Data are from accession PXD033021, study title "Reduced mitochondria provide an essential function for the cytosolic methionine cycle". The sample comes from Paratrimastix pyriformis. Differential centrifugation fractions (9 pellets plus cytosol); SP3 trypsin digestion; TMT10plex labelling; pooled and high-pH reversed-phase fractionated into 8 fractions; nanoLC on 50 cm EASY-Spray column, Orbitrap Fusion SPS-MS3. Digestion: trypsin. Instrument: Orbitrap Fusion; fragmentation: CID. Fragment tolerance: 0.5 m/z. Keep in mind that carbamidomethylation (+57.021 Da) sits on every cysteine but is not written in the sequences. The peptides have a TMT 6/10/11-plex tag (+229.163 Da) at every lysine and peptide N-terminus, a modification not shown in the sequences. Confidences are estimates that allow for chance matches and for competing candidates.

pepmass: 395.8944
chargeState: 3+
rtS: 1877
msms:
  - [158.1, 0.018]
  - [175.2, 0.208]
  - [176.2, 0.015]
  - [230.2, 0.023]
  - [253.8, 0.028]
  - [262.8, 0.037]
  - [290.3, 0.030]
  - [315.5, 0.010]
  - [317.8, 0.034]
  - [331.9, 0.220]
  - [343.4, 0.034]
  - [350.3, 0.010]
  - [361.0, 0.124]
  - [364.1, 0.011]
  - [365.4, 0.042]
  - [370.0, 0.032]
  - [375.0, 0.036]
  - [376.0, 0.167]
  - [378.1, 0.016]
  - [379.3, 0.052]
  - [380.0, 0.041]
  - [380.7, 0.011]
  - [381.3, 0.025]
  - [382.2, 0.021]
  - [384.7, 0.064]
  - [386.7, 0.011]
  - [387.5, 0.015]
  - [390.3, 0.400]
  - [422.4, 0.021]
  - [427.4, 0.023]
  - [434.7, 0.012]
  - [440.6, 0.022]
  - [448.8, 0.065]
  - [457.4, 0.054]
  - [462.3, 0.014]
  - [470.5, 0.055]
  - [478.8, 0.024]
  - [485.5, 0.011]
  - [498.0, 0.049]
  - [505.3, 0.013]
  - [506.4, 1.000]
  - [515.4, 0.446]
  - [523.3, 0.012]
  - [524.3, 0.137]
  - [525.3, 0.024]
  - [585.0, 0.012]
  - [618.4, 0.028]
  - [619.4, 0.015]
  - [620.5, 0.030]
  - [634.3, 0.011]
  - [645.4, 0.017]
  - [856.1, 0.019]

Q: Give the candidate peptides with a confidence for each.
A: LYRPHDR
Confidence: very high

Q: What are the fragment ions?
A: {"175.2": "y1 +R", "290.3": "y2 +D", "427.4": "y3 +H", "524.3": "y4 +P", "262.8": "y4^2", "422.4": "y6^2 +YR", "343.4": "b1 +L", "448.8": "b5^2", "331.9": "b3^2 or y5-H2O^2", "506.4": "b2 or b6^2", "390.3": "p-H2O^3", "525.3": "y4 isotope"}